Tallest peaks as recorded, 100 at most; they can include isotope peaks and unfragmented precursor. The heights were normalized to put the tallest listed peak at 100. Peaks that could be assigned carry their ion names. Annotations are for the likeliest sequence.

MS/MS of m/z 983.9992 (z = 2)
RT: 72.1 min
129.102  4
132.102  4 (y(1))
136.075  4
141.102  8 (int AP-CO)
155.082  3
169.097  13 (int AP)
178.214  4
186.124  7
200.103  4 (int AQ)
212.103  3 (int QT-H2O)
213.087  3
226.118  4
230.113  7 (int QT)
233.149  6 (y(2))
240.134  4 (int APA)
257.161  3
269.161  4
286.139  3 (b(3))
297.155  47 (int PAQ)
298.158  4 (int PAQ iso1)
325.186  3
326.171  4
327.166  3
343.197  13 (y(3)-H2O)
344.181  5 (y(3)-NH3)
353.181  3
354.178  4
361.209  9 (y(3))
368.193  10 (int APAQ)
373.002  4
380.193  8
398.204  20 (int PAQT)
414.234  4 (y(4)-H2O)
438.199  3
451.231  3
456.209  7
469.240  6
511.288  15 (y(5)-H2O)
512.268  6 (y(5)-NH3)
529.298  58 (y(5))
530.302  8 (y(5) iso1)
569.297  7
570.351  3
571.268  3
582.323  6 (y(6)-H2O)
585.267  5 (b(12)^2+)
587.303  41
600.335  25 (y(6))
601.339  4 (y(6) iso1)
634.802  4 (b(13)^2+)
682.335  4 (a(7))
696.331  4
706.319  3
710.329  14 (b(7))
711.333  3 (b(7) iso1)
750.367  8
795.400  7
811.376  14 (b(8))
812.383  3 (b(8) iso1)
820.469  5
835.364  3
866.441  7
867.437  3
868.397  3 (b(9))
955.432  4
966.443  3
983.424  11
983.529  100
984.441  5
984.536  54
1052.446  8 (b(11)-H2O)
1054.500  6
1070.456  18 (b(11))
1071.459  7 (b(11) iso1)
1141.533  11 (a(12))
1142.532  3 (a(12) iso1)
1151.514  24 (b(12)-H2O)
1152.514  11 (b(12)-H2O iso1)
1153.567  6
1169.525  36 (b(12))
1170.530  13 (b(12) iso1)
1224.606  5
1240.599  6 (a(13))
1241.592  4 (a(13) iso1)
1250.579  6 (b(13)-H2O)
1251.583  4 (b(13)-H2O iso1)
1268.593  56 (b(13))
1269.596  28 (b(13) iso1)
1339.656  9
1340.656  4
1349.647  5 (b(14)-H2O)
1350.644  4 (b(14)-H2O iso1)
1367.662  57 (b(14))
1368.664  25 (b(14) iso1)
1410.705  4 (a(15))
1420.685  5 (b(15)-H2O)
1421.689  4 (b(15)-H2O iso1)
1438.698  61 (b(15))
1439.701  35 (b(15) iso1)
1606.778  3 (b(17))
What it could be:
  VDAMGVHTGDSVVVAPAQTL | 99%
Precursor mass error: +0.4 ppm
Bonds covered: 12 of 19
Observed mass: 1965.984 Da
Residues the ladder does not order: V1-A3, M4-H7, D10-S11, P16-A17

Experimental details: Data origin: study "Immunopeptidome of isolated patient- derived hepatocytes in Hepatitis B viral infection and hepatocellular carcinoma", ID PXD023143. Species: Homo sapiens. Measurement was carried out with no protease digestion. The instrument was Orbitrap Fusion Lumos, and the fragmentation method was HCD.